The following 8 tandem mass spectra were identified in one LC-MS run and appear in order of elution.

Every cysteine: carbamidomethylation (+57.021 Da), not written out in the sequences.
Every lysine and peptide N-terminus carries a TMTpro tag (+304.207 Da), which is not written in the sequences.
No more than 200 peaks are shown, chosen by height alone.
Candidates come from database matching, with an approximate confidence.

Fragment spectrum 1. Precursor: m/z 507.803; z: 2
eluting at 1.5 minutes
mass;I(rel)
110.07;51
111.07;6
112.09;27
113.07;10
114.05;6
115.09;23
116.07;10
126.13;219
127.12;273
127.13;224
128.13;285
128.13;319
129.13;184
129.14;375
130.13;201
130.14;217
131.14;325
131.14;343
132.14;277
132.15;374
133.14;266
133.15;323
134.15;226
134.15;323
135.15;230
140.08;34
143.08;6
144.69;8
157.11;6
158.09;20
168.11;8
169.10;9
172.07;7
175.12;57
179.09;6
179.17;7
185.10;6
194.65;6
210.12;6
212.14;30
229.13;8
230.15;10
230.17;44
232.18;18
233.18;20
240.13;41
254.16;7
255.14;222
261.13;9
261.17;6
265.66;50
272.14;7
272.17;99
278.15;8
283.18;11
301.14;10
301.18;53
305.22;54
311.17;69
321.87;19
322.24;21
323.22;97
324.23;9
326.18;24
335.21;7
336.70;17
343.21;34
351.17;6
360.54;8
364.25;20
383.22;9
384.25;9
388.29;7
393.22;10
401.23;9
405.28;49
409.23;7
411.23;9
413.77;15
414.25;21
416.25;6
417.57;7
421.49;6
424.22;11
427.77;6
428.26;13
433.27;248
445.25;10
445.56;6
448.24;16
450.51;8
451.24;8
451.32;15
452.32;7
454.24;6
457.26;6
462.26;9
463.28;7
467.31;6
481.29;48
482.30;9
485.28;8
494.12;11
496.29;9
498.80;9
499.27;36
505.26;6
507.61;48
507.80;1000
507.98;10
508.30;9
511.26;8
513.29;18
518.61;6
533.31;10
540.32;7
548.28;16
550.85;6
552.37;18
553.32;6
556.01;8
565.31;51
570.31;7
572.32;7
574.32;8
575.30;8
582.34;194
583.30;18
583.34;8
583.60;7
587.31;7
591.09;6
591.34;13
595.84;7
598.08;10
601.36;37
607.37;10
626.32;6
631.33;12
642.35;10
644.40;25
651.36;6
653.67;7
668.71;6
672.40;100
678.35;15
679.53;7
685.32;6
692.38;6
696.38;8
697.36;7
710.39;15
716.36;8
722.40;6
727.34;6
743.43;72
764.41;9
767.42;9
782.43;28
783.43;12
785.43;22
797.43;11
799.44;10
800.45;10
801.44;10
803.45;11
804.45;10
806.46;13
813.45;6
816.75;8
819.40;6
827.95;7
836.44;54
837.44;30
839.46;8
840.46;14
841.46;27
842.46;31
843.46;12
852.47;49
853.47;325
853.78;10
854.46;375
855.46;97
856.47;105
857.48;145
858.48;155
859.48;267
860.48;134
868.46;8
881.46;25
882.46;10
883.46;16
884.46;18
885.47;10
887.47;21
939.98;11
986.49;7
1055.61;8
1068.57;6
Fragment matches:
y1	175.12
y2	272.17
y3	343.21
y4	414.25
y5	485.28
y6	582.34
b1	433.27
b3	601.36
b4	672.40
b5	743.43
y1-H2O	157.11
y1-NH3	158.09
y2-H2O	254.16
y2-NH3	255.14
y3-NH3	326.18
y6-NH3	565.31
a1	405.28
a4	644.40
precursor-H2O++	498.80
precursor++	507.80
int. PAA	240.13
int. PAAA	311.17
immonium R-NH3	112.09
whole tag	305.22
tag reporter	126.13
tag reporter	127.12
tag reporter	127.13
tag reporter	128.13
tag reporter	128.13
tag reporter	129.13
tag reporter	129.14
tag reporter	130.13
tag reporter	130.14
tag reporter	131.14
tag reporter	131.14
tag reporter	132.14
tag reporter	132.15
tag reporter	133.14
tag reporter	133.15
tag reporter	134.15
tag reporter	134.15
tag reporter	135.15
precursor++ isotope	508.30
y6 isotope	583.34
Potential peptides:
1) QPAAAPR, 98%
Mods: only the fixed ones
Cleavages seen: 6 of 6
From protein: Microtubule-associated protein tau (MAPT, P10636)

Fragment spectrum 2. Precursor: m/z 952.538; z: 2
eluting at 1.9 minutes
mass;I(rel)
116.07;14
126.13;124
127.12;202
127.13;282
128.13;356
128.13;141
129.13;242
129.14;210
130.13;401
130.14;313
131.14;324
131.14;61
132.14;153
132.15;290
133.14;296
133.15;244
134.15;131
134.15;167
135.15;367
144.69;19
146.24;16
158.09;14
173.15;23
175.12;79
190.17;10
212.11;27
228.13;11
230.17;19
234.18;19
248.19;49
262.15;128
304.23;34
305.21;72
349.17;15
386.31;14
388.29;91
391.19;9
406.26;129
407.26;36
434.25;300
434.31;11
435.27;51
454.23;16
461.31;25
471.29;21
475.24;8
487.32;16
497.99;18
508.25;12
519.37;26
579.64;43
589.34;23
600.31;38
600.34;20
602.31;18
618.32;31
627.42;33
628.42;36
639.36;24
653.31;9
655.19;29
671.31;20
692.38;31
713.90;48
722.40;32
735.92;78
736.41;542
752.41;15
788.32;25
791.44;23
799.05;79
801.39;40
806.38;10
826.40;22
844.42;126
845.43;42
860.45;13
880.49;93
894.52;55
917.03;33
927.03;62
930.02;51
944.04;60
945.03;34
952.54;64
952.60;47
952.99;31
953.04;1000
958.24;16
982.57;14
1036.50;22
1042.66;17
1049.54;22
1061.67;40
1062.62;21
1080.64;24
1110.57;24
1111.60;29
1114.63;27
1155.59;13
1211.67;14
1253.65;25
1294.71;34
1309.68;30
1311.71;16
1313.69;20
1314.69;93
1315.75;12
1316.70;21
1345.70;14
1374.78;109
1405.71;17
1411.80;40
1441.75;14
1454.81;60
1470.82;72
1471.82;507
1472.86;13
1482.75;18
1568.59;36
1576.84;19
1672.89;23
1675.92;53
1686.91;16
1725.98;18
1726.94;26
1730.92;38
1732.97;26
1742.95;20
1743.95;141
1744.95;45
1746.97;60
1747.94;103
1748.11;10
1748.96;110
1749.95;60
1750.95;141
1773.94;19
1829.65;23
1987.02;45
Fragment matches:
y1	175.12
y2	262.15
y3	391.19
y5	618.32
y7	844.42
y10	1470.82
y10++	735.92
b1	434.25
y1-NH3	158.09
y5-H2O	600.31
y7-H2O	826.40
b4-H2O	1042.66
a1	406.26
precursor-NH3++	944.04
precursor++	952.54
int. PEQV	454.23
int. PPK	627.42
whole tag	305.21
tag reporter	126.13
tag reporter	127.12
tag reporter	127.13
tag reporter	128.13
tag reporter	128.13
tag reporter	129.13
tag reporter	129.14
tag reporter	130.13
tag reporter	130.14
tag reporter	131.14
tag reporter	131.14
tag reporter	132.14
tag reporter	132.15
tag reporter	133.14
tag reporter	133.15
tag reporter	134.15
tag reporter	134.15
tag reporter	135.15
a1 isotope	407.26
y7 isotope	845.43
Potential peptides:
1) EPPKPEQVESR, 98%
Mods: only the fixed ones
Cleavages seen: 6 of 10
From protein: Perilipin-3 (PLIN3, O60664)

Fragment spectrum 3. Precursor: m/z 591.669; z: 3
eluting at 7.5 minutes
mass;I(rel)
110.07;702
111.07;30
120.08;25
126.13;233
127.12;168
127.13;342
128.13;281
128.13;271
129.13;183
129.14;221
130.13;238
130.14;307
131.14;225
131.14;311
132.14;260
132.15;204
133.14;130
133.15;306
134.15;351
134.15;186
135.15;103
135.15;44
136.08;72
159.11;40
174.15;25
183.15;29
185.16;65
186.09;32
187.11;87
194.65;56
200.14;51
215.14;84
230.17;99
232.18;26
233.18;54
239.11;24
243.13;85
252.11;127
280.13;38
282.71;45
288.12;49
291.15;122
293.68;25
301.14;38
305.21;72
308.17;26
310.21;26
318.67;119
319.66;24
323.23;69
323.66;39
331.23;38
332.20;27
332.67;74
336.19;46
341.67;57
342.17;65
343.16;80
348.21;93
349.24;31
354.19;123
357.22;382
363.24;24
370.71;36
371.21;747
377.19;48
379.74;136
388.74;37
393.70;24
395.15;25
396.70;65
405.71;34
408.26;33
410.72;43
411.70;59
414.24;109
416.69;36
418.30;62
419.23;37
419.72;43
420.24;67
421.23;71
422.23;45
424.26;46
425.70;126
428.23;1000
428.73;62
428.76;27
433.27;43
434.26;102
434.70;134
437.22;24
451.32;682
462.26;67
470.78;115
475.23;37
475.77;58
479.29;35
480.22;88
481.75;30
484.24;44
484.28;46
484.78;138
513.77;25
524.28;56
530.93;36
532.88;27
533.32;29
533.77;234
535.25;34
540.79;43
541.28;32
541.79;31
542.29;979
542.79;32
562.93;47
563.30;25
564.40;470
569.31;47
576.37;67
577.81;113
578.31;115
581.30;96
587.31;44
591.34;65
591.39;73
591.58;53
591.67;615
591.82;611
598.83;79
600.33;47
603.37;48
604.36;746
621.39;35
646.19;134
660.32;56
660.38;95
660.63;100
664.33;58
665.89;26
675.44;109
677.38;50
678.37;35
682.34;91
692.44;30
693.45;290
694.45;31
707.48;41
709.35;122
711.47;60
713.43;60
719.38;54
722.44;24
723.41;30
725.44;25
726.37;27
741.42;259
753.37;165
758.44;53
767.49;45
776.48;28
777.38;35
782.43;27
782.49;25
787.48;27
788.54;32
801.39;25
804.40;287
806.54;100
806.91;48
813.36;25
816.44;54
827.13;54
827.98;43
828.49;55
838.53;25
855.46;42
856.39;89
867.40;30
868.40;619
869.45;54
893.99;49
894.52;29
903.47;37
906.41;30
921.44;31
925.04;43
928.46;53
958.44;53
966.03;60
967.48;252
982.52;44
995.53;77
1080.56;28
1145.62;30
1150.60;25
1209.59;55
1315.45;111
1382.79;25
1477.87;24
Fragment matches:
y1	451.32
y2	564.40
y2++	282.71
y3	693.45
y4	806.54
b1	434.26
b2	581.30
b3	682.34
b4	753.37
b5	868.40
b6	967.48
b7	1080.56
b8	1209.59
y3-H2O	675.44
b3-H2O	664.33
b5-CH4SO	804.40
b6-CH4SO	903.47
precursor+++	591.67
int. TAD	288.12
whole tag	305.21
tag reporter	126.13
tag reporter	127.12
tag reporter	127.13
tag reporter	128.13
tag reporter	128.13
tag reporter	129.13
tag reporter	129.14
tag reporter	130.13
tag reporter	130.14
tag reporter	131.14
tag reporter	131.14
tag reporter	132.14
tag reporter	132.15
tag reporter	133.14
tag reporter	133.15
tag reporter	134.15
tag reporter	134.15
tag reporter	135.15
tag reporter	135.15
y3 isotope	694.45
Potential peptides:
1) EM(+15.99)TADVIELK, 99%
Mods: oxidation on M2
Cleavages seen: 9 of 9
From protein: Isoleucine--tRNA ligase, mitochondrial (IARS2, Q9NSE4)

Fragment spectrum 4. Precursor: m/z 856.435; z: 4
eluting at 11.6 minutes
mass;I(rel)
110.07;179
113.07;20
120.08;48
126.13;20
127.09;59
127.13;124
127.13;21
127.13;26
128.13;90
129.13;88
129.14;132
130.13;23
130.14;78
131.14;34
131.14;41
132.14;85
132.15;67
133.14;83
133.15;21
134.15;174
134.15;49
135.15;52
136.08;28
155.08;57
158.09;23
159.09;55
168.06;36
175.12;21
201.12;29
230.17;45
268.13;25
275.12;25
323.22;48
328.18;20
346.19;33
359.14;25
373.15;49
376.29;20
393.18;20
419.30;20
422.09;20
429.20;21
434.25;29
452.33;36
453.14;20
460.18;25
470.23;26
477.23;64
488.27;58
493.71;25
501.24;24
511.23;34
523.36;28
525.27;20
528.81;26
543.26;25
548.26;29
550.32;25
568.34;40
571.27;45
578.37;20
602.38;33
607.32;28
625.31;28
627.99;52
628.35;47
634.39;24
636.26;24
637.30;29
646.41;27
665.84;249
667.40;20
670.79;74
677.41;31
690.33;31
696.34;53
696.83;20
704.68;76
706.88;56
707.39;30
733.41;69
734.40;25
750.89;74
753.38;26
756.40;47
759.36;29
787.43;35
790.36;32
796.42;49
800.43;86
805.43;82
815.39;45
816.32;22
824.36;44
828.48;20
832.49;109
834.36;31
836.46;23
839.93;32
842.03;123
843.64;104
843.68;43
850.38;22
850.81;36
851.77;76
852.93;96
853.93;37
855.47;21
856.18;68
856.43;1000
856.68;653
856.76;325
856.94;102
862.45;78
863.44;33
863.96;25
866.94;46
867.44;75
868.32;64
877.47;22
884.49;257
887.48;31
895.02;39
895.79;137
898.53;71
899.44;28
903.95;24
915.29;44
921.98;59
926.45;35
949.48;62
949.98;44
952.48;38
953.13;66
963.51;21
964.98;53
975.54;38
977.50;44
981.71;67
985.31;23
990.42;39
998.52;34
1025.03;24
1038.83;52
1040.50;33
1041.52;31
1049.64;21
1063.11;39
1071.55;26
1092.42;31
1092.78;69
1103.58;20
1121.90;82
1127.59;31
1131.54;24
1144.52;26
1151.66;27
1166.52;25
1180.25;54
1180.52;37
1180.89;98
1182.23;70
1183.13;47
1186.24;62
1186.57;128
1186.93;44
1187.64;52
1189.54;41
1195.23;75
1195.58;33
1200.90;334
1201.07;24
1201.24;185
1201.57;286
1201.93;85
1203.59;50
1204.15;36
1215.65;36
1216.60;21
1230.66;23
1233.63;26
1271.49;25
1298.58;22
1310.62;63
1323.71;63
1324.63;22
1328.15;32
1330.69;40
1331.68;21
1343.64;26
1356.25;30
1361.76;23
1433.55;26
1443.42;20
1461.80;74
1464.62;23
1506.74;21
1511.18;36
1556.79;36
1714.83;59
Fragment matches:
y1	175.12
y7	787.43
y8	884.49
y11	1233.63
y12	1330.69
y12++	665.84
b4	733.41
b5	862.45
b6	975.54
b7	1103.58
b15++	998.52
y1-NH3	158.09
y11-NH3	1216.60
immonium H	110.07
tag reporter	126.13
tag reporter	127.13
tag reporter	127.13
tag reporter	127.13
tag reporter	128.13
tag reporter	129.13
tag reporter	129.14
tag reporter	130.13
tag reporter	130.14
tag reporter	131.14
tag reporter	131.14
tag reporter	132.14
tag reporter	132.15
tag reporter	133.14
tag reporter	133.15
tag reporter	134.15
tag reporter	134.15
tag reporter	135.15
b4 isotope	734.40
Potential peptides:
1) GEIEELQQCLLHSGPPPPDHPDAAEILR, 90%
Mods: only the fixed ones
Cleavages seen: 10 of 27
From protein: CAP-Gly domain-containing linker protein 2 (CLIP2, Q9UDT6)

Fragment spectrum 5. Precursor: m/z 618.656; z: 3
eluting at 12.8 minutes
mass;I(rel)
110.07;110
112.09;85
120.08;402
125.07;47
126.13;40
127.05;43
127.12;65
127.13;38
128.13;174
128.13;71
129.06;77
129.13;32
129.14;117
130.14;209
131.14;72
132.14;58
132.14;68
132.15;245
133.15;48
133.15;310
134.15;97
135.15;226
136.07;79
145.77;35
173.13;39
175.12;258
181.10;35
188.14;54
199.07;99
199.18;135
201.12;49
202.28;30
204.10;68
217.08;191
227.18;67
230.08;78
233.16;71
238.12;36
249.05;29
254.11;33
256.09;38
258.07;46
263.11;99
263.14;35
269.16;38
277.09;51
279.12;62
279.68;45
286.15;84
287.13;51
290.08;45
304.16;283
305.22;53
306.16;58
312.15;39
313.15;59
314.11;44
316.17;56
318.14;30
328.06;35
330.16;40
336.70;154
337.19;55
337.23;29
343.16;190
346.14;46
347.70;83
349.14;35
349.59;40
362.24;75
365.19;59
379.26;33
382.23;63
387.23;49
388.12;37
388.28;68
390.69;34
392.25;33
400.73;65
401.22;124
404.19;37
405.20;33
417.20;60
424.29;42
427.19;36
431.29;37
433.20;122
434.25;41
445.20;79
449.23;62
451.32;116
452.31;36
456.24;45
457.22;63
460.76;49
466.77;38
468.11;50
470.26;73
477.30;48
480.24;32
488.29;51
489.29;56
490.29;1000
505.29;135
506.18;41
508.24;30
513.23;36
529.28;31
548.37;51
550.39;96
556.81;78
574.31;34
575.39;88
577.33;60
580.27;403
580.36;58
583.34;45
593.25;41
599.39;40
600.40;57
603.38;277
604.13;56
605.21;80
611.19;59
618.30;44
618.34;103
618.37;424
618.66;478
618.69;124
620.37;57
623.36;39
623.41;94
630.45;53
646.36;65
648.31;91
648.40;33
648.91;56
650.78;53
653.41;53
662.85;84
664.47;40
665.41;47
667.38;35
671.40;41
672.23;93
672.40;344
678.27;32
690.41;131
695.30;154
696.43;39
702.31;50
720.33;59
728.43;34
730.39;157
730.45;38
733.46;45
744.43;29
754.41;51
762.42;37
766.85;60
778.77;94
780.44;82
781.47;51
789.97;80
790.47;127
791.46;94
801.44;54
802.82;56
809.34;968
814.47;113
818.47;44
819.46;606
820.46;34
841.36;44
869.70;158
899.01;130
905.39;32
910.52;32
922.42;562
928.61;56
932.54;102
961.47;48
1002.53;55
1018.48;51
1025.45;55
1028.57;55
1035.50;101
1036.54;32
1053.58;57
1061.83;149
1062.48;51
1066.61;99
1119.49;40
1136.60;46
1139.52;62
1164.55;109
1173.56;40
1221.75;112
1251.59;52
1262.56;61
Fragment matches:
y1	175.12
y2	304.16
y3	433.20
y4	580.27
y5	695.30
y6	809.34
y7	922.42
y8	1035.50
y9	1164.55
y10	1251.59
b1	362.24
b2	490.29
b3	603.38
b4	690.41
b5	819.46
b6	932.54
y2-H2O	286.15
y2-NH3	287.13
y5-NH3	678.27
y7-NH3	905.39
y8-NH3	1018.48
b4-H2O	672.40
b5-H2O	801.44
b7-NH3	1028.57
a3	575.39
a5	791.46
precursor+++	618.66
int. LS-CO	173.13
int. SE-H2O	199.07
int. LL-CO	199.18
int. LS	201.12
int. SE	217.08
int. LL	227.18
int. ND	230.08
int. LSE-H2O	312.15
int. LSE	330.16
int. LND	343.16
int. LLND	456.24
immonium R-NH3	112.09
immonium F	120.08
whole tag	305.22
tag reporter	126.13
tag reporter	127.12
tag reporter	127.13
tag reporter	128.13
tag reporter	128.13
tag reporter	129.13
tag reporter	129.14
tag reporter	130.14
tag reporter	131.14
tag reporter	132.14
tag reporter	132.14
tag reporter	132.15
tag reporter	133.15
tag reporter	133.15
tag reporter	134.15
tag reporter	135.15
b5 isotope	820.46
Potential peptides:
1) GQLSELLNDFEER, 99%
Mods: only the fixed ones
Cleavages seen: 12 of 12
From protein: Capping protein-inhibiting regulator of actin dynamics (CRACD, Q6ZU35)

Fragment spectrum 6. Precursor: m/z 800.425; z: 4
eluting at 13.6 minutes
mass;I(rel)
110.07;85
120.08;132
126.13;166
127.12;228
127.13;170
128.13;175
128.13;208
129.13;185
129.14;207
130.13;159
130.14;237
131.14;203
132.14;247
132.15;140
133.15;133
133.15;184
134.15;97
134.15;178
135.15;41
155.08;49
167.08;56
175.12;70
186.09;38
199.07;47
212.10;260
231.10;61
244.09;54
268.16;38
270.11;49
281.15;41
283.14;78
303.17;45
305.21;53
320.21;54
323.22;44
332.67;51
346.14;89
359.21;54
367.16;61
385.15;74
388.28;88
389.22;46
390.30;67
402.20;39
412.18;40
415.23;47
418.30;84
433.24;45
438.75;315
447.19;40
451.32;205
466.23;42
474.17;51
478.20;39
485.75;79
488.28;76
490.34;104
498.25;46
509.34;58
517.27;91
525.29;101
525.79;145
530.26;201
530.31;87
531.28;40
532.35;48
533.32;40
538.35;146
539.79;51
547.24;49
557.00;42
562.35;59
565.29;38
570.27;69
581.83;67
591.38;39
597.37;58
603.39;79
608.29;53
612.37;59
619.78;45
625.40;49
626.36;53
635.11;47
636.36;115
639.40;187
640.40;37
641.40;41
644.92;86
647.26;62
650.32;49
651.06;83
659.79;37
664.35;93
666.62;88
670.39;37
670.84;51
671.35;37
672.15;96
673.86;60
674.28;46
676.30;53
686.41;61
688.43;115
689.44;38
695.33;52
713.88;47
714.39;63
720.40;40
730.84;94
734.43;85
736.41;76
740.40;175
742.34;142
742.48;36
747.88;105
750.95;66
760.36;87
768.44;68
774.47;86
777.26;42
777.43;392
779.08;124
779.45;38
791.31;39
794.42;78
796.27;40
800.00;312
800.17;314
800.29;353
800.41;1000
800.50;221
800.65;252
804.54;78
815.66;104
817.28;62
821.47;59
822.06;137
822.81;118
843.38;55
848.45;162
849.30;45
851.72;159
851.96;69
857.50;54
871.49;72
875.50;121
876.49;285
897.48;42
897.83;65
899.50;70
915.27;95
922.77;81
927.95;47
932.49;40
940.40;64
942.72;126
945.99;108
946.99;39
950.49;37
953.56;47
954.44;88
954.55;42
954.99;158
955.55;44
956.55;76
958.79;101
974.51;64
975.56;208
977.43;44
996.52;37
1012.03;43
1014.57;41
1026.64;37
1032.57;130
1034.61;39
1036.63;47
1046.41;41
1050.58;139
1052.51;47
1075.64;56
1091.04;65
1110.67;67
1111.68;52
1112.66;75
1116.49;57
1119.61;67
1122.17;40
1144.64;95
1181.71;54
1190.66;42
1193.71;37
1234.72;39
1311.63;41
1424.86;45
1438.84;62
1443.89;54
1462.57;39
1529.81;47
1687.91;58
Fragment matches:
y1	451.32
y2	538.35
y3	639.40
y3++	320.21
y4	768.44
y7	1050.58
y7++	525.79
y11++	747.88
y15++	954.99
b3	664.35
b4	777.43
b5	876.49
b6	975.56
y5-H2O	821.47
y7-H2O	1032.57
y7-NH3++	517.27
y14-H2O++	897.48
y15-H2O++	945.99
y16-H2O++	996.52
a3	636.36
int. PGI	268.16
int. PNA	283.14
int. PNAE	412.18
int. PGIFD	530.26
immonium F	120.08
whole tag	305.21
tag reporter	126.13
tag reporter	127.12
tag reporter	127.13
tag reporter	128.13
tag reporter	128.13
tag reporter	129.13
tag reporter	129.14
tag reporter	130.13
tag reporter	130.14
tag reporter	131.14
tag reporter	132.14
tag reporter	132.15
tag reporter	133.15
tag reporter	133.15
tag reporter	134.15
tag reporter	134.15
tag reporter	135.15
Potential peptides:
1) ETELVVVDTPGIFDTEVPNAETSK, 90%
Mods: only the fixed ones
Cleavages seen: 11 of 23
From protein: GTPase IMAP family member 4 (GIMAP4, Q9NUV9)

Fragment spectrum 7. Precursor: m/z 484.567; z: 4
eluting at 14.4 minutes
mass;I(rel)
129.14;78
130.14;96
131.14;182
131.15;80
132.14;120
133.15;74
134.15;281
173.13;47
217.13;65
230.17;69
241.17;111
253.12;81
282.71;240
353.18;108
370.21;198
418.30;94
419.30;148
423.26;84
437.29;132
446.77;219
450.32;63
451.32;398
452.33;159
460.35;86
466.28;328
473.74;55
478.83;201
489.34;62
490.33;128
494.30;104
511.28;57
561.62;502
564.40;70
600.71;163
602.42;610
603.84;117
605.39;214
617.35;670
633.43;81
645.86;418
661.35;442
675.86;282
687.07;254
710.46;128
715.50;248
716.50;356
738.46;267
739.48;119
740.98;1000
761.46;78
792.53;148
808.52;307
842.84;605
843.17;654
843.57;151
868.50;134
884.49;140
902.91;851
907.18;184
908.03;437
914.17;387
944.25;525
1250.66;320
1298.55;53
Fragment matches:
y1	451.32
y2	564.40
y2++	282.71
y4	738.46
b1	418.30
b2	489.34
b3	602.42
b4	715.50
b5	843.57
y3-H2O	633.43
tag reporter	129.14
tag reporter	130.14
tag reporter	131.14
tag reporter	131.15
tag reporter	132.14
tag reporter	133.15
tag reporter	134.15
y1 isotope	452.33
Potential peptides:
1) LALIQLQISSIK, 99%
Mods: only the fixed ones
Cleavages seen: 8 of 11
From protein: Omega-amidase NIT2 (NIT2, Q9NQR4)

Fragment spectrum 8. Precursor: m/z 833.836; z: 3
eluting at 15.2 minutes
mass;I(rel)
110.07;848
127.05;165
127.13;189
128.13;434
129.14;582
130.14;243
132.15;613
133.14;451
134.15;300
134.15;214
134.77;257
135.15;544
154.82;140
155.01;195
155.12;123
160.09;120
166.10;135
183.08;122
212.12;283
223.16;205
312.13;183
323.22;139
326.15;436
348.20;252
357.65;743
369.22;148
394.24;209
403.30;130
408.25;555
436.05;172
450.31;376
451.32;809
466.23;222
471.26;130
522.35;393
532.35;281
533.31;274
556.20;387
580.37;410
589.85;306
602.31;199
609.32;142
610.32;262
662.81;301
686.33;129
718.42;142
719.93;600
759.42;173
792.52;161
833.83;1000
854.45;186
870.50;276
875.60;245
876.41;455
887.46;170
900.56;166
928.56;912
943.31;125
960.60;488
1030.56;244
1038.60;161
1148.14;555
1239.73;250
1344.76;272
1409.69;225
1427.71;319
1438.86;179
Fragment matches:
y1	451.32
y2	580.37
y4	792.52
y6	960.60
b2	532.35
b3	718.42
b5	928.56
b6++	533.31
b7++	589.85
b9	1438.86
b9++	719.93
a5	900.56
int. PLH	348.20
immonium H	110.07
tag reporter	127.13
tag reporter	128.13
tag reporter	129.14
tag reporter	130.14
tag reporter	132.15
tag reporter	133.14
tag reporter	134.15
tag reporter	134.15
tag reporter	135.15
Potential peptides:
1) VQWPLHILFTPAVLEK, 99%
Mods: only the fixed ones
Cleavages seen: 10 of 15
From protein: Gamma-tubulin complex component 4 (TUBGCP4, Q9UGJ1)

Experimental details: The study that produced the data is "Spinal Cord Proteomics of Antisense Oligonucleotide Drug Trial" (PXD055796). The origin of the sample is Homo sapiens. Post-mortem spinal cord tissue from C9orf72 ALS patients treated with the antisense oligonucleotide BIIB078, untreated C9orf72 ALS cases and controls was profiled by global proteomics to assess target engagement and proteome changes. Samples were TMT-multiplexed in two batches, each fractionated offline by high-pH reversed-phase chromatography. The enzyme used for digestion was trypsin. Data were collected with HCD fragmentation on Orbitrap Astral.